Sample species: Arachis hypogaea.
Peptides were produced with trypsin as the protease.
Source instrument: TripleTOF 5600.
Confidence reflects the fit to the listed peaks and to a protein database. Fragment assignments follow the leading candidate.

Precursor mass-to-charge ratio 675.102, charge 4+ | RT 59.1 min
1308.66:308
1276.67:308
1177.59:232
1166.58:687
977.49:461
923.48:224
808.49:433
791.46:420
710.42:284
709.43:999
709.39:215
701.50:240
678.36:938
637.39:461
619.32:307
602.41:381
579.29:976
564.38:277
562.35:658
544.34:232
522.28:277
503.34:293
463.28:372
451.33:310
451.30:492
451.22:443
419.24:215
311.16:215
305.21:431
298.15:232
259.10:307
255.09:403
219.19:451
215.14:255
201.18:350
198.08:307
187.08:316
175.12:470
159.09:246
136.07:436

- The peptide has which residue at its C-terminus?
  Arginine (R)

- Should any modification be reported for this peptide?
  Yes. To report: an iTRAQ 8-plex tag on the N-terminus.

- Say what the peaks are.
  175.12 [y1]; 451.22 [y3]; 522.28 [y4]; 579.29 [y5]; 678.36 [y6]; 977.49 [y9]; 1177.59 [y11]; 1276.67 [y12]; 463.28 [b2]; 562.35 [b3]; 709.43 [b4]; 808.49 [b5]; 1166.58 [b8]; 1308.66 [b10]; 544.34 [b3-H2O]; 305.21 [tag ion]

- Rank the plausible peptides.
  1. [iTRAQ8plex]-GTVFVDNEAALVEAGELVGAFER | 99%